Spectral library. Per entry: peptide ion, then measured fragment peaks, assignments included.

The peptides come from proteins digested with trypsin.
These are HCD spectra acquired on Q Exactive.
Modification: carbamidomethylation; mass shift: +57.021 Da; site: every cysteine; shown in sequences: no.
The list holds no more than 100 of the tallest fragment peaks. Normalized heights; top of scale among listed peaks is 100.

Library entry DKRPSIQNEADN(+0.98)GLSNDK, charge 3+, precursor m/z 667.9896
1205.581 <9>
1177.495 <12> y11+
1090.539 <11>
1078.545 <12>
1075.486 <14>
939.499 <13> b8+
934.414 <49> y9+
922.479 <9> b8-NH3+
916.402 <9> y9-H2O+
900.488 <11>
867.413 <12>
863.373 <68> y8+
862.397 <9> b16-NH3++
846.360 <12>
845.368 <12> y8-H2O+
826.475 <9>
825.457 <41> b7+
814.447 <9>
802.399 <8>
797.458 <15> a7+
791.404 <12>
748.348 <86> y7+
747.361 <8>
731.325 <13> y7-NH3+
710.426 <13>
697.397 <32> b6+
695.350 <11>
659.322 <15>
658.828 <11>
633.322 <100> y6+
584.312 <13> b5+
576.302 <24> y5+
566.305 <10> b5-H2O+
554.379 <10>
547.781 <8>
534.775 <17> b9++
526.266 <16> b9-NH3++
512.268 <14>
511.262 <8>
470.253 <18> b8++
463.216 <77> y4+
461.742 <17> b8-NH3++
453.233 <12>
446.188 <14> y4-NH3+
445.735 <8>
444.232 <13>
428.176 <8>
426.236 <12> internal PSIQ
413.233 <19> b7++
405.223 <12> b7-NH3++ isotope
404.723 <12> b7-NH3++
404.226 <8> b7-H2O++
400.229 <21> b3+
376.184 <45> y3+
373.173 <10> internal N(+0.98)GLS
365.192 <10>
359.153 <22> y3-NH3+
359.029 <65>
358.174 <9> y3-H2O+
357.717 <20>
355.123 <9>
355.072 <13>
341.146 <14>
338.183 <11>
335.206 <47>
326.202 <9>
325.187 <8>
323.136 <8>
298.178 <10> internal PSI
297.120 <9>
286.140 <8> internal N(+0.98)GL
262.139 <35> y2+
261.156 <26>
258.146 <12> internal GLS
252.109 <9>
249.124 <11>
244.129 <19> b2+
244.093 <17> internal NE
243.133 <9>
240.134 <14> internal GLS-H2O
239.151 <17>
239.115 <8>
226.119 <37> b2-H2O+
226.083 <26> internal NE-H2O
225.043 <12>
216.098 <11> internal NE-CO
215.139 <9>
209.092 <21>
202.083 <10> internal SN
199.072 <8>
185.093 <18> internal PS
184.108 <10>
181.061 <11>
178.054 <8>
175.119 <22>
173.129 <11>
169.133 <12>
157.097 <8> internal PS-CO
155.082 <10>
147.113 <39> y1+
Probability: 98%

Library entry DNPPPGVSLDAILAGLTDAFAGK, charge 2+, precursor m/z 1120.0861
1913.038 <7> y20+
1815.982 <17> y19+
1718.939 <4> y18+
1562.843 <16> y16+
1517.815 <4>
1476.814 <5> y15+ isotope
1475.801 <5> y15+
1420.766 <5>
1362.724 <12> y14+
1247.700 <21> y13+
1188.658 <6>
1176.662 <12> y12+
1131.640 <8>
1091.613 <5>
1063.578 <32> y11+
1060.603 <13>
1034.588 <8>
1005.549 <41> y21++
963.549 <9>
957.021 <67> y20++
950.493 <33> y10+
947.518 <24>
937.539 <4>
919.528 <6>
908.495 <8> y19++
879.455 <38> y9+
866.498 <5>
850.466 <16>
834.434 <9>
822.443 <10>
763.398 <23>
753.413 <8>
737.388 <6>
709.349 <23> y7+
701.896 <5>
676.330 <9>
666.343 <20>
660.294 <9> b7-NH3+
658.315 <5>
648.358 <8>
640.325 <6>
632.299 <4>
630.363 <4>
608.303 <16> y6+
594.834 <12>
571.307 <6>
569.289 <9> internal PGVSLD
566.324 <11>
551.312 <4>
546.312 <6>
535.287 <10> internal PPPGVS
530.805 <9>
529.261 <4>
517.278 <8>
500.272 <5>
493.277 <43> y5+
482.265 <5>
474.264 <5>
458.224 <10>
448.255 <47> internal PPPGV
440.212 <7>
438.230 <6>
424.182 <10> b4+
422.240 <36> y4+
420.262 <27>
407.154 <18> b4-NH3+
396.186 <4> a4+
387.187 <9> internal SLDA
369.175 <8>
366.213 <8>
351.202 <27> internal PPGV
349.186 <20> internal PPPG
341.182 <5> internal PGVS
327.129 <13> b3+
325.185 <4>
323.208 <15>
323.170 <5>
310.103 <11> b3-NH3+
299.134 <6> a3+
288.115 <6>
275.171 <52> y3+
254.149 <10> internal PGV
252.133 <7> internal PPG
242.149 <6> internal LAG
230.077 <100> b2+
226.154 <8>
219.113 <4> internal AF
217.082 <4> internal TD
213.050 <11> b2-NH3+
212.066 <15> b2-H2O+
204.134 <45> y2+
202.082 <9> a2+
195.113 <15> internal PP
195.040 <5>
187.108 <4> y2-NH3+
186.123 <10> y2-H2O+
185.056 <12>
167.118 <13> internal PP-CO
167.081 <9>
155.081 <9> internal PG
Probability: 99%

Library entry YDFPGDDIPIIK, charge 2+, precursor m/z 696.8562
1041.580 <1>
967.545 <13> y9+
910.419 <2>
870.496 <13> y8+
821.438 <3>
813.470 <4> y7+
722.375 <1>
708.358 <6>
680.353 <3>
655.983 <1>
645.279 <1>
625.322 <1>
595.270 <4> internal PGDDIP
569.403 <5>
498.220 <20> internal PGDDI
484.277 <24> y9++
484.208 <2>
480.211 <3>
471.228 <3>
470.334 <60> y4+
470.232 <8>
452.318 <1>
452.212 <2>
446.750 <2>
417.178 <2> internal DFPG
414.196 <1>
401.164 <2> internal GDDI
399.151 <16>
398.215 <2>
386.206 <2>
381.142 <5>
380.160 <3>
376.151 <2>
373.282 <2> y3+
371.159 <2>
367.160 <2>
353.146 <8>
344.148 <3> internal DDI
324.229 <9> internal IPI
313.390 <2>
310.216 <2>
302.100 <2>
298.140 <2>
293.112 <2>
281.517 <1>
279.098 <53> b2+
272.159 <1>
270.108 <16> internal PGD
265.118 <2>
263.142 <1>
261.157 <2>
260.197 <19> y2+
254.150 <3>
251.103 <28> a2+
251.077 <2>
245.130 <2> internal FP
245.094 <2>
242.187 <3> y2-H2O+
235.108 <3>
233.093 <17>
231.117 <1>
229.118 <3> internal DI
227.176 <1> internal II
217.134 <4> internal FP-CO
212.104 <2>
211.144 <19> internal IP
207.113 <6>
203.121 <5>
201.124 <3> internal DI-CO
201.086 <1>
199.072 <1>
197.128 <2>
183.150 <10> internal IP-CO
183.113 <1>
175.119 <3>
175.088 <2>
173.129 <2>
173.055 <3> internal GD
171.077 <2>
169.134 <3>
167.082 <1>
159.092 <1>
158.100 <3>
155.082 <6> internal PG
147.113 <15> y1+
147.077 <2>
136.076 <46> imm Y
130.086 <10> y1-NH3+
130.051 <2>
129.102 <13> y1-H2O+
127.087 <4> internal PG-CO
120.081 <100> imm F
119.049 <2>
116.071 <2>
115.086 <2>
113.324 <1>
110.071 <7>
104.053 <3>
103.054 <5>
102.055 <1>
Probability: 99%

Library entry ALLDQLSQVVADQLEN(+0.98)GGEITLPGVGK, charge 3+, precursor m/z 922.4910
1272.670 <2>
1271.647 <4> y13+
1142.604 <7> y12+
1067.622 <3> b10+
1027.579 <4> y11+
968.541 <9> b9+
955.512 <2>
951.522 <4> b9-NH3+
950.529 <4> b9-H2O+
870.490 <2>
869.465 <5> b8+
855.444 <3>
851.465 <4> b8-H2O+
841.438 <2>
838.432 <2>
797.372 <2>
784.501 <7> y8+
771.447 <2>
741.419 <3> b7+
739.362 <4>
723.404 <3> b7-H2O+
684.282 <3>
671.419 <11> y7+
668.333 <3>
666.270 <2>
654.385 <7> b6+
637.358 <2> b6-NH3+
628.333 <2>
626.281 <3>
610.328 <2>
600.292 <2>
583.236 <3>
573.258 <2>
570.363 <10> y6+
555.243 <4>
541.300 <8> b5+
537.231 <3>
524.274 <3> b5-NH3+
523.285 <2> b5-H2O+
499.293 <2>
496.282 <2>
488.160 <2>
485.273 <3>
472.207 <2>
470.154 <8>
457.277 <100> y5+
454.193 <2>
444.208 <3> internal DQLS
442.155 <2>
440.215 <5>
439.267 <12>
428.212 <6> internal ADQL
426.196 <2>
413.238 <3> b4+
407.231 <3>
383.193 <4>
371.193 <3> internal QLE
367.239 <2>
365.184 <2>
360.224 <7> y4+
359.121 <7> internal EN(+0.98)GG
357.178 <10> internal LDQ
354.170 <3>
353.182 <2> internal QLE-H2O
342.204 <2> internal LLD
341.110 <5>
329.182 <10> internal QLS
326.170 <2>
315.168 <4> internal SQV
315.130 <10> internal ADQ
313.113 <4>
311.172 <9> internal PGVG
303.203 <5> y3+
300.155 <2> internal GEI
298.213 <4> b3+
295.103 <2>
286.140 <4> internal VAD
283.176 <2>
282.181 <2>
282.146 <2> internal GEI-H2O
280.166 <3>
269.124 <2>
258.108 <6>
254.151 <10> internal PGV
253.191 <3>
245.131 <2>
244.166 <7>
244.093 <15> internal DQ
243.135 <4> internal LE
242.151 <5> internal QL
230.077 <3> internal N(+0.98)GG
229.117 <2> internal LD
226.156 <4>
226.082 <2>
225.124 <3> internal LE-H2O
216.098 <5> internal SQ
215.140 <5> internal IT
214.156 <3> internal QL-CO
204.135 <24> y2+
197.129 <5> internal IT-H2O
Probability: 99%